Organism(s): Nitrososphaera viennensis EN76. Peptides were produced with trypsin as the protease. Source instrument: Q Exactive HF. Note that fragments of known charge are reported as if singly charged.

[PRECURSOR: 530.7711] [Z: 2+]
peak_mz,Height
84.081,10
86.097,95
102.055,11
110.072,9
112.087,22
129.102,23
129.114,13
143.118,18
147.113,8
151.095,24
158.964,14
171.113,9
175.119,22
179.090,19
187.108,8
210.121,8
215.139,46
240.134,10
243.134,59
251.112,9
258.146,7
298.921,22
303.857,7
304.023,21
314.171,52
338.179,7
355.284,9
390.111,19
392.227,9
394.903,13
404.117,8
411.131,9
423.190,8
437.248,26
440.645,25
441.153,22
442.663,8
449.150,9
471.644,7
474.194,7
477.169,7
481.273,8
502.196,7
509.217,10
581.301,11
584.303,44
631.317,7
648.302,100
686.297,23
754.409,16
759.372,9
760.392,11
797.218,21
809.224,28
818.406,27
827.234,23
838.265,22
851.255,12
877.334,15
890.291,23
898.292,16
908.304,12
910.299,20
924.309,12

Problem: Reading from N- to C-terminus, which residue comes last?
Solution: Lysine (K)

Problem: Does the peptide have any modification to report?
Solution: Yes. Modification(s): oxidation on M7.

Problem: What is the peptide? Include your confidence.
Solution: IEAVPQM[Oxidation]EK (0.99)

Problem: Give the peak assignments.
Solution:
147.11: y1
423.19: y3
648.30: y5
818.41: y7
243.13: b2
314.17: b3
129.10: y1-H2O
258.15: y2-H2O
584.30: y5-CH4SO
754.41: y7-CH4SO
215.14: a2
502.20: internal PQM[Oxidation]E
84.08: immonium K-NH3
86.10: immonium L/I
102.06: immonium E